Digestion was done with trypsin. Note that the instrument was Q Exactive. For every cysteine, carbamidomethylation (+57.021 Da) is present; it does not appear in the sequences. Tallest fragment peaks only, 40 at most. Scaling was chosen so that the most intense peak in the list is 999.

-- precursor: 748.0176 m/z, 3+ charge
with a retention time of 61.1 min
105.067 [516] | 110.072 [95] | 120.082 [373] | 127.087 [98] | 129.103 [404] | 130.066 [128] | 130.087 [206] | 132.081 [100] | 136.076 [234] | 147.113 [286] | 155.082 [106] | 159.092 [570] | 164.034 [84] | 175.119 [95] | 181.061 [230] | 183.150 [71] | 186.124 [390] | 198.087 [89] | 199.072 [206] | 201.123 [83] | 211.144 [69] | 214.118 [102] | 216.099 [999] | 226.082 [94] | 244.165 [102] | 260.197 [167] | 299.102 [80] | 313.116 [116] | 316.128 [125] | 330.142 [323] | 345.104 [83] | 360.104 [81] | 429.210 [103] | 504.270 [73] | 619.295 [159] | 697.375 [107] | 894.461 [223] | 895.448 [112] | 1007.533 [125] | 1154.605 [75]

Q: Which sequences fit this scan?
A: SQNVWENDDFIFKDDEIK (confidence 99%)

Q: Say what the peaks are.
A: immonium F (120.082), y1-H2O (129.103), y1-NH3 (130.087), y1 (147.113), immonium W (159.092), internal NV-CO (186.124), b2-H2O (198.087), b2-NH3 (199.072), internal NV (214.118), b2 (216.099), y2 (260.197), b3-NH3 (313.116), internal WE (316.128), b3 (330.142), internal NDD (345.104), internal DDE (360.104), b4 (429.210), y4 (504.270), y5 (619.295), y7 (894.461), y9 (1154.605)

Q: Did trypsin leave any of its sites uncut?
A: After K13; 1 in total.

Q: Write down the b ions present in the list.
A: b2, b3 and b4.

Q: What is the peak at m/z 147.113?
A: It is y1 at m/z 147.113: the last residue (K), charge 1+.

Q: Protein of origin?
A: Leucine-rich repeat domain-containing protein (FUT82_03380, A0A0B7GWD2, Treponema phagedenis), residues 2 to 19.